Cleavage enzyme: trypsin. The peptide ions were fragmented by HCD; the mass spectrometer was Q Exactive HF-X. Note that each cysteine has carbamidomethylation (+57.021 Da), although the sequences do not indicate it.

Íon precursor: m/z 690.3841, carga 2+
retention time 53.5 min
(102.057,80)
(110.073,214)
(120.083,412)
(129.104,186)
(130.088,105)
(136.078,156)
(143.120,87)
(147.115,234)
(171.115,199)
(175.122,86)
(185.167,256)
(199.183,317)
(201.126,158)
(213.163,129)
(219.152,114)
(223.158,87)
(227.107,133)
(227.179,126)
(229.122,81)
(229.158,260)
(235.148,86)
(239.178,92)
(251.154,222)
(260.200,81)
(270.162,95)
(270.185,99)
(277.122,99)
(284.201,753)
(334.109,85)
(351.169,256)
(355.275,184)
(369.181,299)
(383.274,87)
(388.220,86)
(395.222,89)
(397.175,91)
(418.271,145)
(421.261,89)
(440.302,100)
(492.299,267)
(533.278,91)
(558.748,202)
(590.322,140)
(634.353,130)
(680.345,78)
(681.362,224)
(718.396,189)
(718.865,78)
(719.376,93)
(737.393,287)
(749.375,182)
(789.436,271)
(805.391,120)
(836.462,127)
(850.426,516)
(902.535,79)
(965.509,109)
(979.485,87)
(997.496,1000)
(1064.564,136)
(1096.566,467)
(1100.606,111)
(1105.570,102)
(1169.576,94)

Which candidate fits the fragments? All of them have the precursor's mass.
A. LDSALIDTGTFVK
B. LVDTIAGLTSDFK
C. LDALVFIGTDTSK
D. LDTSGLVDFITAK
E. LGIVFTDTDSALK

Which one? E, LGIVFTDTDSALK. b and y ions with a match: 2 for A, 2 for B, 2 for C, 2 for D and 9 for E.

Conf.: almost certain, 99%
Peaks accounted for:
147.115  y1
260.200  y2
418.271  y4
634.353  y6
749.375  y7
850.426  y8
997.496  y9
1096.566  y10
171.115  b2
284.201  b3
383.274  b4
129.104  y1-H2O
130.088  y1-NH3
979.485  y9-H2O
143.120  a2
355.275  a4
270.185  int(GIV)
120.083  Imm-F
Further peaks fit a co-eluting peptide: HLAVAPEALGM[+15.9949]EVFSDQIK (3+, m/z 691.03): b2 251.154, b4 421.261, b5 492.299, y5 590.322, b7 718.396, y6 737.393, b8 789.436, y7 836.462, y8 965.509